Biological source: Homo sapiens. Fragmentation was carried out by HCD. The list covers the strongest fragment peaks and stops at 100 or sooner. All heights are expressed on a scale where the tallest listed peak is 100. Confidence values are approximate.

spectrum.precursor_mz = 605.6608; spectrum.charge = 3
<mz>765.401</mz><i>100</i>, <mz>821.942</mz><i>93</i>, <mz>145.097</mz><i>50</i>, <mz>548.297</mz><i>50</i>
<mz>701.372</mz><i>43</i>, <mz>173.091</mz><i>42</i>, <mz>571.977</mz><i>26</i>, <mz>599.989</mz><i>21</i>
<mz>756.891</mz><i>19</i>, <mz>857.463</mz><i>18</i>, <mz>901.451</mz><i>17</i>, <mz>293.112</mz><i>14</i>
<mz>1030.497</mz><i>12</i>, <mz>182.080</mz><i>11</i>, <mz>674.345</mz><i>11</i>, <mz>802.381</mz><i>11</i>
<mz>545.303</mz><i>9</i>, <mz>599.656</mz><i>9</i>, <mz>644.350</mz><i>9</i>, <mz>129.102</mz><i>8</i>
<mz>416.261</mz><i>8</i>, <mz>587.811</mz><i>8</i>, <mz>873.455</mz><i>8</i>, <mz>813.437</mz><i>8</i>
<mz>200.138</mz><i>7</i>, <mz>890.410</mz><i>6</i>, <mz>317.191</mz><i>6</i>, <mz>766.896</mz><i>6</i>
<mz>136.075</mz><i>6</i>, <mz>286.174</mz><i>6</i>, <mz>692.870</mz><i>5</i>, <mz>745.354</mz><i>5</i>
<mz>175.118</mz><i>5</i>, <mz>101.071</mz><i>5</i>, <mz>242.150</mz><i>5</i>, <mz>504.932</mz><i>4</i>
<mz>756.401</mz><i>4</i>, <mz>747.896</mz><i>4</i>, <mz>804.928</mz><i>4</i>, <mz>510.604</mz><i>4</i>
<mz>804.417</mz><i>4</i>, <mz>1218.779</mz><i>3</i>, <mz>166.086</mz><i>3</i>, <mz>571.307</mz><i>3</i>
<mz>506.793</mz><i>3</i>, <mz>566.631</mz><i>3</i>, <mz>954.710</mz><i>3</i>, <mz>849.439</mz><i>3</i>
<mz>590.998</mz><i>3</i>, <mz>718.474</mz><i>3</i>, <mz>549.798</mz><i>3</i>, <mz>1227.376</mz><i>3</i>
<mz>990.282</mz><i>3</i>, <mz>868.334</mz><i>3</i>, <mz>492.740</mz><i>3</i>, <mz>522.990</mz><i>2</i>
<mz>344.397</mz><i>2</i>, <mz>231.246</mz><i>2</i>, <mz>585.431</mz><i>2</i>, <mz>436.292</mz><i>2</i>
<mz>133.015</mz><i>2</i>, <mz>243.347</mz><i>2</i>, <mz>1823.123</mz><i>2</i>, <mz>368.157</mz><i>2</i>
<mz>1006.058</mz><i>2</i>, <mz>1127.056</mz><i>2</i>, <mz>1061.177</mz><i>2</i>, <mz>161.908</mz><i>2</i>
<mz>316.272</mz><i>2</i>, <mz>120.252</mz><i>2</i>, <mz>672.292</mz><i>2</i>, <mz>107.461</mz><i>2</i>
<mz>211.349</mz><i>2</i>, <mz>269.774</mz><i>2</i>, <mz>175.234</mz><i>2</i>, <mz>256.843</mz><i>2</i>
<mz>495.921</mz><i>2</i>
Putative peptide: TAIQNLRKSEEEVAAR
ID confidence: almost certain
Also possible: none
Mods: none
Elemental formula: C75H131N25O27
Calculated monoisotopic mass: 1813.9646 Da
Precursor mass error: -2.2 ppm
Intensity explained: 73%
Protein: Lactotransferrin (LTF, P02788)
Protein positions: 345-360
Organism: Homo sapiens
Matched peaks: {"imm(Q)": 101.07, "a2": 145.10, "b2": 173.09, "y1": 175.12, "int. IQ": 242.15, "b3": 286.17, "y3": 317.19, "y4": 416.26, "b9++": 506.79, "y13+++": 510.60, "y5": 545.30, "y14+++": 548.30, "y15+++": 571.98, "y10++": 587.81, "precursor-H2O+++": 599.66, "precursor-NH3+++": 599.99, "y11++": 644.35, "y6": 674.35, "y12++": 701.37, "y13-H2O++": 756.40, "y13-NH3++": 756.89, "y13++": 765.40, "y14-NH3++": 813.44, "y14++": 821.94, "y15++": 857.46, "y8": 890.41}